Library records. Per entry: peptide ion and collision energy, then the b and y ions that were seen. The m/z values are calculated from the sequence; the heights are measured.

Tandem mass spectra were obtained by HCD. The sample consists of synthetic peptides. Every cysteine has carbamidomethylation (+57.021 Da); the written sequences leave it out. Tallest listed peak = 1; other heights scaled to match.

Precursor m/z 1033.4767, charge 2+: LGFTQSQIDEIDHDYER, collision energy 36
171.113[0.06] b2
175.119[0.23] y1
304.162[0.06] y2
318.181[0.12] b3
419.229[0.08] b4
467.225[0.59] y3
547.287[0.02] b5
582.252[0.18] y4
596.249[0.02] y9 2+
634.320[0.02] b6
652.791[0.01] y10 2+
719.311[1.00] y5
760.337[0.01] y12 2+
762.378[0.01] b7
834.338[0.25] y6
874.890[0.01] y14 2+
947.422[0.16] y7
948.424[0.04] y15 2+
1076.464[0.26] y8
1191.491[0.32] y9
1304.575[0.21] y10
1432.634[0.08] y11
1519.666[0.19] y12
1647.724[0.03] y13
1748.772[0.01] y14

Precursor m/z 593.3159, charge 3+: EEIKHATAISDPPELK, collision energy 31
147.113[0.02] y1
259.092[0.05] b2
260.197[0.05] y2
292.176[0.06] y5 2+
349.690[0.01] y6 2+
354.687[0.01] b6 2+
372.177[0.01] b3
389.239[0.01] y3
405.211[0.02] b7 2+
440.730[0.04] b8 2+
449.748[0.01] y8 2+
486.292[0.07] y4
497.272[0.02] b9 2+
500.271[0.01] b4
540.788[0.01] b10 2+
583.345[1.00] y5
598.301[0.05] b11 2+
637.330[0.01] b5
639.838[0.01] y12 2+
646.828[0.01] b12 2+
695.354[0.01] b13 2+
698.372[0.03] y6
703.886[0.01] y13 2+
708.367[0.02] b6
759.875[0.01] b14 2+
760.428[0.01] y14 2+
785.404[0.13] y7
809.415[0.02] b7
816.417[0.01] b15 2+
824.949[0.01] y15 2+
880.452[0.07] b8
898.488[0.04] y8
969.525[0.03] y9
993.536[0.01] b9
1070.573[0.01] y10
1080.568[0.01] b10
1141.610[0.01] y11
1195.595[0.01] b11

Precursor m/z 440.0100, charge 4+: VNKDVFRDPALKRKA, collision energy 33
214.119[0.06] b2
218.150[0.02] y2
251.677[0.01] y4 2+
308.219[0.04] y5 2+
325.507[0.01] b8 3+
343.737[0.05] y6 2+
374.251[0.04] y3
392.264[1.00] y7 2+
434.266[0.05] y11 3+
457.241[0.03] b4
472.609[0.03] y12 3+
487.756[0.16] b8 2+
502.346[0.16] y4
515.307[0.19] y13 3+
527.828[0.01] y9 2+
553.321[0.27] y14 3+
571.801[0.01] b10 2+
601.362[0.15] y10 2+
615.430[0.19] y5
650.896[0.27] y11 2+
686.467[0.13] y6
708.410[0.66] y12 2+
772.457[0.04] y13 2+
783.520[0.17] y7

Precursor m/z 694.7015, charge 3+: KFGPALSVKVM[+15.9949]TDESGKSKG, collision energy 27
204.134[0.16] y2
276.171[0.29] b2
291.166[0.21] y3
333.192[0.11] b3
514.319[0.14] b10 2+
528.237[0.20] y10 2+
563.315[0.13] y6
692.357[0.22] y7
695.874[0.16] b13 2+
734.869[0.13] y14 2+
791.411[0.24] y15 2+
800.466[0.21] b8
875.456[0.30] y17 2+
896.469[0.29] b17 2+
903.967[0.93] y18 2+
908.432[0.35] y9
939.985[0.24] b18 2+
977.501[1.00] y19 2+
1055.467[0.17] y10

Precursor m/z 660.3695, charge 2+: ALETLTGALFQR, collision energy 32
175.119[0.13] y1
185.128[0.46] b2
303.178[0.06] y2
314.171[0.11] b3
415.219[0.16] b4
450.246[0.11] y3
528.303[0.03] b5
563.330[0.11] y4
629.350[0.05] b6
634.367[0.10] y5
691.389[0.60] y6
792.436[1.00] y7
905.520[0.27] y8
1006.568[0.33] y9
1135.611[0.20] y10

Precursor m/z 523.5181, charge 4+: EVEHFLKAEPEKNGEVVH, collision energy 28
156.077[1.00] y1
229.118[0.10] b2
255.145[0.12] y2
327.664[0.04] y6 2+
336.842[0.10] y9 3+
354.214[0.09] y3
391.711[0.10] y7 2+
446.233[0.04] y12 3+
456.233[0.06] y8 2+
477.756[0.05] b8 2+
483.256[0.08] y4
483.928[0.03] y13 3+
504.759[0.81] y9 2+
532.951[0.17] y14 3+
540.278[0.30] y5
542.277[0.04] b9 2+
569.280[0.10] y10 2+
578.637[0.34] y15 3+
604.799[0.22] y11 2+
621.651[0.49] y16 3+
642.288[0.05] b5
654.321[0.30] y6
654.674[0.10] y17 3+
655.325[0.22] b11 2+
668.846[0.08] y12 2+
719.372[0.08] b12 2+
755.372[0.09] b6
782.416[0.08] y7
798.923[0.08] y14 2+
918.960[0.04] b16 2+

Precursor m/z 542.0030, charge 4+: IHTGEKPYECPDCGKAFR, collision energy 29
175.119[0.03] y1
251.150[0.43] b2
261.163[0.01] y4 2+
289.674[0.03] y5 2+
322.187[0.02] y2
352.198[0.04] b3
369.689[0.26] y6 2+
393.224[0.09] y3
427.203[0.01] y7 2+
463.740[0.01] b8 2+
468.201[0.01] y11 3+
475.729[0.15] y8 2+
500.552[0.17] y12 3+
521.319[0.01] y4
528.261[0.02] b9 2+
538.262[0.06] b5
543.250[0.05] y13 3+
555.745[0.13] y9 2+
578.341[0.07] y5
605.271[0.14] y15 3+
608.277[0.03] b10 2+
620.266[0.09] y10 2+
638.954[1.00] y16 3+
664.298[0.01] b17 3+
666.357[0.02] b6
684.640[0.08] y17 3+
701.798[0.08] y11 2+
714.317[0.04] b12 2+
738.372[0.05] y6
750.324[0.35] y12 2+
814.371[0.03] y13 2+
853.398[0.02] y7
878.893[0.01] y14 2+
907.403[0.02] y15 2+
950.451[0.08] y8
1110.482[0.02] y9
1239.525[0.01] y10

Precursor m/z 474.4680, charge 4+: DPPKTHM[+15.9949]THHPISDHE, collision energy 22
148.060[0.04] y1
213.087[0.07] b2
285.119[0.01] y2
338.674[0.02] b6 2+
349.161[0.28] y6 2+
400.186[0.02] b10 3+
407.177[0.01] y10 3+
412.192[0.01] b7 2+
417.691[0.03] y7 2+
486.546[0.02] y12 3+
487.178[0.03] y4
529.244[0.03] y13 3+
531.245[0.02] b9 2+
536.744[0.02] y9 2+
537.584[0.01] b14 3+
561.595[1.00] y14 3+
583.271[0.03] b15 3+
593.946[0.03] y15 3+
599.775[0.08] b10 2+
600.262[0.05] y5
610.262[0.03] y10 2+
678.791[0.01] y11 2+
697.315[0.04] y6
729.315[0.03] y12 2+
748.359[0.01] b13 2+
805.873[0.01] b14 2+